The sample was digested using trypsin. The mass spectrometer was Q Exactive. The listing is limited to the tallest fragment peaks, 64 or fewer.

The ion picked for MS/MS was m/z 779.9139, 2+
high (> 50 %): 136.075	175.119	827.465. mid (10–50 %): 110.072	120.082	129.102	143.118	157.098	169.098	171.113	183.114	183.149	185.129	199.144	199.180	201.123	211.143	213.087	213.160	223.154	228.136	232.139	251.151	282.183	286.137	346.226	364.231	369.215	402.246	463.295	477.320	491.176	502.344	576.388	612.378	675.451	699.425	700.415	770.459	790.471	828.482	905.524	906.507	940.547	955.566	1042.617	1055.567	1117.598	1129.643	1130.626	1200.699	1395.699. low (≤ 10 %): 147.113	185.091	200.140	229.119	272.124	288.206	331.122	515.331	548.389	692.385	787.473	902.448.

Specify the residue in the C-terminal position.
R (arginine).

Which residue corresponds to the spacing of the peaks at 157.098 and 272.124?
Taking the difference yields 115.026, in agreement with aspartate (D), residue mass 115.027.

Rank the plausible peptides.
VGDSASSPAWVTLLR - almost certain

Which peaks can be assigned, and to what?
129.102 a2+
157.098 b2+
175.119 y1+
272.124 b3+
288.206 y2+
502.344 y4+
770.459 y6-NH3+
787.473 y6+
955.566 y8+
1042.617 y9+
1129.643 y10+
Likely co-fragmented peptide: HLLIVVDDPDYDLGASPLAVGR [z=3] - b2+ 251.151, y4+ 402.246, b4+ 477.320, y5+ 515.331, b5+ 576.388, b10+ 1117.598